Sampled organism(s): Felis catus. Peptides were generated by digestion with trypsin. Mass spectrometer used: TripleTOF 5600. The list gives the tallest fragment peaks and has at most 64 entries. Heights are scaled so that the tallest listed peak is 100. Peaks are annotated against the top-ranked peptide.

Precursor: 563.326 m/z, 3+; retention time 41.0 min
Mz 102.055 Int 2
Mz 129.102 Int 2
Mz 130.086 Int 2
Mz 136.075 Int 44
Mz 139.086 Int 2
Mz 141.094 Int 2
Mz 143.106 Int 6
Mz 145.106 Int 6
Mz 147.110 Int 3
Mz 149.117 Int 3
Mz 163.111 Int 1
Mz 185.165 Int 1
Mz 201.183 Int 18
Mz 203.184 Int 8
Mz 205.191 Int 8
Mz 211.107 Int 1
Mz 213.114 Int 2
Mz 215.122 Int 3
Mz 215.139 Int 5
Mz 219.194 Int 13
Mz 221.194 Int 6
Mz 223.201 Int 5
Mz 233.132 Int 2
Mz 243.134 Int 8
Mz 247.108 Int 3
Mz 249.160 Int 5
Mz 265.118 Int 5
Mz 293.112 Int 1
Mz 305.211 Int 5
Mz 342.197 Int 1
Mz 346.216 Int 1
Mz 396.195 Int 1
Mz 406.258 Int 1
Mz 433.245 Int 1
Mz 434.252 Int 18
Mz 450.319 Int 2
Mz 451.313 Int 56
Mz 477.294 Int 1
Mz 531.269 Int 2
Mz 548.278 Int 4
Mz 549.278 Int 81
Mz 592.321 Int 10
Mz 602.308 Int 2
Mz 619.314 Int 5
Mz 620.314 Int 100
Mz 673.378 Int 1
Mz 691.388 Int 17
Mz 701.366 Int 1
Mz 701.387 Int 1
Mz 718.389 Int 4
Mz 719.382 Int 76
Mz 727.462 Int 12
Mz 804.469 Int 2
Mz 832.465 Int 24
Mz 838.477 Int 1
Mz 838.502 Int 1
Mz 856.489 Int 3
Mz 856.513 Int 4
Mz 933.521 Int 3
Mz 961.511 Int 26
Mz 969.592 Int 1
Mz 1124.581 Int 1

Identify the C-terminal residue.
K (lysine).

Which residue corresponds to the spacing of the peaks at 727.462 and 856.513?
The residue mass of glutamate (E) is 129.043, which matches the gap of 129.051.

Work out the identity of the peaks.
y1 = 451.313, y3 = 727.462, y4 = 856.513, y5 = 969.592, b1 = 434.252, b2 = 549.278, b3 = 620.314, b4 = 719.382, b5 = 832.465, b6 = 961.511, b7 = 1124.581, y4-H2O = 838.502, b2-H2O = 531.269, b3-H2O = 602.308, b4-H2O = 701.366, a1 = 406.258, a3 = 592.321, a4 = 691.388, a5 = 804.469, internal LE-CO = 215.139, internal LE = 243.134, internal EY-CO = 265.118, internal EY = 293.112, internal VLE = 342.197, imm(E) = 102.055, imm(Y) = 136.075, intact tag = 305.211

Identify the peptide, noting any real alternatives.
  (+304.21)-EDAVLEYLK(+304.21), 99%

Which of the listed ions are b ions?
b1, b2, b3, b4, b5, b6 and b7.